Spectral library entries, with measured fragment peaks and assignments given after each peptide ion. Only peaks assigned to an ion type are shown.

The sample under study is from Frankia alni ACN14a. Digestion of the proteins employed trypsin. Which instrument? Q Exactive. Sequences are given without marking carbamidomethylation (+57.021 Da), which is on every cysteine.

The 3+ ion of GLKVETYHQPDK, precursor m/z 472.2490
> (101.071,59) Q immonium
> (110.072,280) H immonium
> (129.102,999) y1-H2O
> (130.087,181) y1-NH3
> (136.076,214) Y immonium
> (143.118,544) a2
> (147.113,219) y1
> (171.112,71) b2
> (201.124,114) internal-VE-CO
> (213.086,41) internal-PD
> (226.118,22) internal-QP
> (229.118,112) internal-VE
> (231.099,25) internal-ET
> (262.139,54) y2
> (266.124,120) internal-HQ
> (312.658,76) y5^2+
> (359.193,238) y3
> (398.274,60) b4
> (429.187,22) internal-YHQ
> (444.714,39) y7^2+
> (466.576,37) precursor-NH3^3+
> (469.241,65) y4-H2O
> (470.226,126) y4-NH3
> (500.226,21) y8-H2O^2+
> (509.233,58) y8^2+
> (528.773,42) b9^2+
> (530.233,41) internal-TYHQ
> (549.762,38) y9-H2O^2+
> (558.770,119) y9^2+
> (622.816,111) y10^2+
> (624.310,69) y5
> (787.370,35) y6
> (791.422,22) b7
> (888.418,63) y7
> (1017.469,66) y8
Reliability: almost certain, 99%

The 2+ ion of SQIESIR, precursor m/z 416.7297
> (60.045,486) a1
> (84.045,55) E-H2O immonium
> (86.097,905) L/I immonium
> (102.055,57) E immonium
> (112.087,79) R-NH3 immonium
> (158.093,130) y1-NH3
> (173.129,193) internal-SI-CO
> (175.119,943) y1
> (183.113,69) internal-SI-H2O
> (188.103,57) a2
> (198.088,73) b2-H2O
> (199.072,157) b2-NH3
> (201.123,128) internal-SI
> (216.098,999) b2
> (271.177,57) y2-NH3
> (288.204,115) y2
> (358.209,68) y3-NH3
> (364.208,129) y6-H2O^2+
> (375.235,336) y3
> (486.265,91) y4-H2O
> (504.279,619) y4
> (617.363,823) y5
Reliability: almost certain, 99%

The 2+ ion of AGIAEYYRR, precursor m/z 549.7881
> (86.097,999) L/I immonium
> (101.071,42) a2
> (102.055,55) E immonium
> (112.087,168) R-NH3 immonium
> (129.066,60) b2
> (136.076,110) Y immonium
> (143.119,75) internal-GI-CO
> (157.134,44) internal-IA-CO
> (158.092,65) y1-NH3
> (171.113,74) internal-GI
> (173.092,71) internal-AE-CO
> (175.119,678) y1
> (185.129,59) internal-IA
> (201.086,48) internal-AE
> (242.150,327) b3
> (285.193,58) a4
> (313.187,81) b4
> (329.179,218) y4^2+
> (393.698,55) y5^2+
> (429.217,151) y6^2+
> (477.256,93) y3-NH3
> (485.760,111) y7^2+
> (494.283,43) y3
> (514.271,143) y8^2+
> (540.786,98) precursor-H2O^2+
> (541.277,93) precursor-NH3^2+
> (640.320,210) y4-NH3
> (657.353,78) y4
> (769.364,241) y5-NH3
> (786.393,77) y5
> (840.400,370) y6-NH3
> (857.435,115) y6
> (924.460,94) b8
> (1010.505,46) y8-NH3
Reliability: almost certain, 99%

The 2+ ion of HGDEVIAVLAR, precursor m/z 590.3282
> (86.097,191) L/I immonium
> (102.056,34) E immonium
> (110.072,999) H immonium
> (112.087,32) R-NH3 immonium
> (158.093,34) y1-NH3
> (167.093,59) a2
> (171.113,34) internal-AV
> (175.119,319) y1
> (195.088,368) b2
> (246.156,30) y2
> (292.104,76) b3-H2O
> (310.114,94) b3
> (359.241,41) y3
> (439.157,89) b4
> (458.311,33) y4
> (510.232,47) a5
> (529.347,113) y5
> (538.226,80) b5
> (642.430,178) y6
> (651.307,36) b6
> (722.352,52) b7
> (741.498,103) y7
> (821.417,38) b8
> (870.540,132) y8
> (985.568,195) y9
> (1042.590,507) y10
Reliability: almost certain, 99%